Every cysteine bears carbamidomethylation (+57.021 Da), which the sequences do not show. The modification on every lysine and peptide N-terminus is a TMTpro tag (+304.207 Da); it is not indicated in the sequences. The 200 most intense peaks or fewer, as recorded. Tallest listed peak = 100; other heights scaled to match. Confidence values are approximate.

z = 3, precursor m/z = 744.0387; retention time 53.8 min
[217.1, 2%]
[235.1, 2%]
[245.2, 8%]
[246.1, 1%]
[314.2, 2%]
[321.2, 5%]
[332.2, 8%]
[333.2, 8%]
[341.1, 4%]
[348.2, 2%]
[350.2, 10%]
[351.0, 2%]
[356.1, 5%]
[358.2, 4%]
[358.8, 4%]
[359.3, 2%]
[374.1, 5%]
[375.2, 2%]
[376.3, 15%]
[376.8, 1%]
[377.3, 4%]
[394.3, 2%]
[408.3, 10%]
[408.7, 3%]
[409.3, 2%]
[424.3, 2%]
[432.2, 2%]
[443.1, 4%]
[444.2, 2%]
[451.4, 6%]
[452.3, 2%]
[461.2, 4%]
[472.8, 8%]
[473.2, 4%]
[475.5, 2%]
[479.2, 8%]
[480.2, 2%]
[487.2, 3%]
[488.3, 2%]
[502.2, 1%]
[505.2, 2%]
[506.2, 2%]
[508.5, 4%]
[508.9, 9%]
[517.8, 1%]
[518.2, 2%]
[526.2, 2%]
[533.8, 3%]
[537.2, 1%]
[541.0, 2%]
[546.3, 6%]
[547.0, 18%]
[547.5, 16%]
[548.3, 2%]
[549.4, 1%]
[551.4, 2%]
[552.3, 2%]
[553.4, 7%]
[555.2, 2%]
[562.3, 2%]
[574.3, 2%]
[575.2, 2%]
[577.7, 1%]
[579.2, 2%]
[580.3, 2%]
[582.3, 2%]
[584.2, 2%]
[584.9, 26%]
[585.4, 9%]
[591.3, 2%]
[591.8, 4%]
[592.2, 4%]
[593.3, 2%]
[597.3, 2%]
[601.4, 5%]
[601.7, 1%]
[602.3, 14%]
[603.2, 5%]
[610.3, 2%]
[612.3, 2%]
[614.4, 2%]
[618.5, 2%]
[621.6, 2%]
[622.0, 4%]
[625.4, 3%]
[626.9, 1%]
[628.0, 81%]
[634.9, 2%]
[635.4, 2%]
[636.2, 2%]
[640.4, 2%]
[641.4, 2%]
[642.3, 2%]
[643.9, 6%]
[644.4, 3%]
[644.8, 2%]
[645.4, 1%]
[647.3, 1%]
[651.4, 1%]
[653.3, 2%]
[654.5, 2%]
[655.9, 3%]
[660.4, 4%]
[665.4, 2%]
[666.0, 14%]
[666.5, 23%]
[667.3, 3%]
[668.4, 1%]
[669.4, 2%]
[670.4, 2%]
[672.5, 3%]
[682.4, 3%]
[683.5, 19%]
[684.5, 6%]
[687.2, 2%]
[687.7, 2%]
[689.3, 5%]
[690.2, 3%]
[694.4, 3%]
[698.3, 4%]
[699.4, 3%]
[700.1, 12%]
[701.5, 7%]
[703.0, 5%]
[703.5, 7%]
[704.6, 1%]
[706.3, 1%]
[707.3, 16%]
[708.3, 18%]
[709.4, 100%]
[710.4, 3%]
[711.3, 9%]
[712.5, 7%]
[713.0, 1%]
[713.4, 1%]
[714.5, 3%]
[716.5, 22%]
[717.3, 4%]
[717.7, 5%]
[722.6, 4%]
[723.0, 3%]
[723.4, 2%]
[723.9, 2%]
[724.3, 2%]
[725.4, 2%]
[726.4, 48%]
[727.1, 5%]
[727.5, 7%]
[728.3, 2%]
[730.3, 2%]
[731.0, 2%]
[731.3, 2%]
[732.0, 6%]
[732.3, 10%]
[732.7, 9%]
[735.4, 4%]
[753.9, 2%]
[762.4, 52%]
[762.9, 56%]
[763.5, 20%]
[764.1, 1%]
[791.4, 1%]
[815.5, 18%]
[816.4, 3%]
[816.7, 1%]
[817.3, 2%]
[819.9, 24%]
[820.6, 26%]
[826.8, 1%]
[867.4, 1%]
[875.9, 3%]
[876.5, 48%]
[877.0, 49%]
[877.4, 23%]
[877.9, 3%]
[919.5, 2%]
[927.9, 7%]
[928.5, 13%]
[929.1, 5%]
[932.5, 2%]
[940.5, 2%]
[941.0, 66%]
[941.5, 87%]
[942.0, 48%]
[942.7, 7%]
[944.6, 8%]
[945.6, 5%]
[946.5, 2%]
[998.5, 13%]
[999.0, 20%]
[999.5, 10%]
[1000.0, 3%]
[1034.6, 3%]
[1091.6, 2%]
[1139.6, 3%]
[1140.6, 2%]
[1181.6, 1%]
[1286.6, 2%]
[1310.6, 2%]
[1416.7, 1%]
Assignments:
332.2 → y3-H2O
350.2 → y3
351.0 → y3 isotope
376.3 → b1
408.3 → b5^2+
461.2 → y4-H2O
479.2 → y4
480.2 → y4 isotope
592.2 → y5
593.3 → y5 isotope
601.4 → b3
643.9 → y8^2+
689.3 → y6-H2O
707.3 → y6
708.3 → y9^2+
716.5 → b4
717.3 → b4 isotope
762.4 → b8^2+
815.5 → b5 or y11^2+
819.9 → b9^2+
877.0 → b10^2+
941.5 → b11^2+
944.6 → b6
945.6 → b6 isotope
998.5 → b12^2+
1091.6 → b7
1139.6 → y7
1140.6 → y7 isotope
1286.6 → y8
Best candidate: APQDVEM(ox)KDLEDES - 0.99
Modifications: oxidation on M7
Share of listed intensity explained: 26%
Bond coverage: 11 of 13
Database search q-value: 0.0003
Protein's organism: Homo sapiens

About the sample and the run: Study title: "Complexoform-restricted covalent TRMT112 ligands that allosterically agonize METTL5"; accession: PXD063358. The analysed material came from Homo sapiens. Experimental condition: strain: Ramos; material: cells; extract: streptavidin enrichment of probe-labelled proteins (protein-directed ABPP); method: TMT multiplex, MS3, Orbitrap; multiplexed conditions: DMSO or competitors FWG-1A, FWG-1B, FWG-2A, FWG-2B (50 µM, 3 h) followed by alkyne probes FWG-3A, FWG-3B, FWG-4A, FWG-4B (10 µM, 1 h); fraction: 03. The digest was prepared with trypsin. Fragmentation by CID. Fragment m/z values are accurate only to about 0.5.